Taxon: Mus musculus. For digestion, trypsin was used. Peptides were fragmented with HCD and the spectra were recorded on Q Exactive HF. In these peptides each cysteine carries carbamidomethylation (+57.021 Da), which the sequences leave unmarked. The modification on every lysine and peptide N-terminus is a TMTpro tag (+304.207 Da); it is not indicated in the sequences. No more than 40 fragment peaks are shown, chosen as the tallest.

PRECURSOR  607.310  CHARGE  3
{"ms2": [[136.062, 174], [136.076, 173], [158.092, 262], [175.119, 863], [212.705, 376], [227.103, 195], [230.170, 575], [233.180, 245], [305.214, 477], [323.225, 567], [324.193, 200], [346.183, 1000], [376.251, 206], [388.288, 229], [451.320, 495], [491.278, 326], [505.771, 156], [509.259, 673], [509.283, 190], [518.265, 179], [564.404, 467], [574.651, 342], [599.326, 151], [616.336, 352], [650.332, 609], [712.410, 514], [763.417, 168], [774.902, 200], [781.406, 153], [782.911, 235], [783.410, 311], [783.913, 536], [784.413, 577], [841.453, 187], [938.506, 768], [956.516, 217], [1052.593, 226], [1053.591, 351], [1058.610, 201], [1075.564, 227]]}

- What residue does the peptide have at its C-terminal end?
  R, arginine.

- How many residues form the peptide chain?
  A total of 12 residues.

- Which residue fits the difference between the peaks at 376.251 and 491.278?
  Spacing 115.027 -> aspartate (D), residue mass 115.027.

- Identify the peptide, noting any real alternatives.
  ADRHPELS[Phospho]QNLR 99%

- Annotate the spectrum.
  158.092 is y1-NH3, 175.119 is y1, 305.214 is cleaved tag, 324.193 is b3++, 376.251 is b1, 491.278 is b2, 505.771 is b6++, 574.651 is parent-H3PO4+++, 599.326 is y5-H3PO4, 616.336 is y10-H3PO4++, 712.410 is y6-H3PO4, 841.453 is y7-H3PO4, 938.506 is y8-H3PO4, 1075.564 is y9-H3PO4

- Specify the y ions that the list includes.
  y1.

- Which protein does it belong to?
  CMRF35-like molecule 8 (Cd300a, Q6SJQ0), residues 216 to 227.